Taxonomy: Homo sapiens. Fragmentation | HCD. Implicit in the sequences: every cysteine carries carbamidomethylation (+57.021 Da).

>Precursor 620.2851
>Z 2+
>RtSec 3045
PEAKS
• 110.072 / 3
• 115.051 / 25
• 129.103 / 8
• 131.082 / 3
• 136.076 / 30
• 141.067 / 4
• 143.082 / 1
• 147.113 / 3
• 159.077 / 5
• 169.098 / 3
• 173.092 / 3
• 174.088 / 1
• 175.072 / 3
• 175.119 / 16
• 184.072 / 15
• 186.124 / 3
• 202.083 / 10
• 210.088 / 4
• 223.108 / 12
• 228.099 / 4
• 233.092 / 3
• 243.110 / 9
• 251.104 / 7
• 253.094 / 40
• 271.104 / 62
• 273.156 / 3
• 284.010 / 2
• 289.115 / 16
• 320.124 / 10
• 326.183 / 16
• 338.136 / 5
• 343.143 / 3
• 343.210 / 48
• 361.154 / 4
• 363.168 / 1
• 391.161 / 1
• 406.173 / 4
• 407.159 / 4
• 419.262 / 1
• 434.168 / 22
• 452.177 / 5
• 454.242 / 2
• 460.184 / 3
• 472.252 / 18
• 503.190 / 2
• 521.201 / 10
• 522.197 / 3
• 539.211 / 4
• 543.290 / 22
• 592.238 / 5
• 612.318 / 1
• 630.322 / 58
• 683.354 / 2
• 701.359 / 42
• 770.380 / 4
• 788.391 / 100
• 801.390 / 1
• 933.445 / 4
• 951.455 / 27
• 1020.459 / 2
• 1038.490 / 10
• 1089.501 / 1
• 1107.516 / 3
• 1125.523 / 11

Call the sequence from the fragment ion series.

The neutral mass calculated from the precursor m/z 620.2851 and charge 2+ is 1238.556 Da.

y ions, from the C-terminus, starting at water plus a proton (19.018):
y1 175.119: +156.101 = R
y3 343.210: +168.091 = a gap that may be A + P (this step gives no order)
y4 472.252: +129.042 = E
y5 543.290: +71.038 = A
y6 630.322: +87.032 = S
y7 701.359: +71.037 = A
y8 788.391: +87.032 = S
y9 951.455: +163.064 = Y
y10 1038.490: +87.035 = S
y11 1125.523: +87.033 = S
Beyond the last y ion, up to the whole peptide (MH+): 114.04 = a gap consistent with N, or G + G

The b series goes from the N-terminus, and its starting value is a proton (1.007):
b? 115.051: +114.044 = a gap consistent with N, or G + G
b? 202.083: +87.032 = S
b? 289.115: +87.032 = S
b? 452.177: +163.062 = Y
b? 539.211: +87.034 = S

Sequence with mass gaps: <114.044>SSYSASAE<168.091>R.

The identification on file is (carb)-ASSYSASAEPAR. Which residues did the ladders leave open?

- (carb)-A: calculated 114.043, observed 114.044
- PA: calculated 168.090, observed 168.091
Total: 1238.553 Da calculated, 1238.556 Da from the precursor.

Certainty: 99%
Assigned peaks: 115.051 -> b1+; 131.082 -> internal-SA-CO; 136.076 -> imm Y; 141.067 -> internal-SA-H2O; 159.077 -> internal-SA; 169.098 -> internal-PA; 174.088 -> a2+; 175.072 -> internal-SS; 175.119 -> y1+; 184.072 -> b2-H2O+; 202.083 -> b2+; 223.108 -> internal-SY-CO; 233.092 -> internal-SY-H2O; 251.104 -> internal-SY; 271.104 -> b3-H2O+; 289.115 -> b3+; 320.124 -> internal-SSY-H2O; 326.183 -> y3-NH3+; 338.136 -> internal-SSY; 343.210 -> y3+; 434.168 -> b4-H2O+; 452.177 -> b4+; 454.242 -> y4-H2O+; 472.252 -> y4+; 521.201 -> b5-H2O+; 539.211 -> b5+; 543.290 -> y5+; 592.238 -> b6-H2O+; 630.322 -> y6+; 683.354 -> y7-H2O+; 701.359 -> y7+; 770.380 -> y8-H2O+; 788.391 -> y8+; 933.445 -> y9-H2O+; 951.455 -> y9+; 1038.490 -> y10+; 1107.516 -> y11-H2O+; 1125.523 -> y11+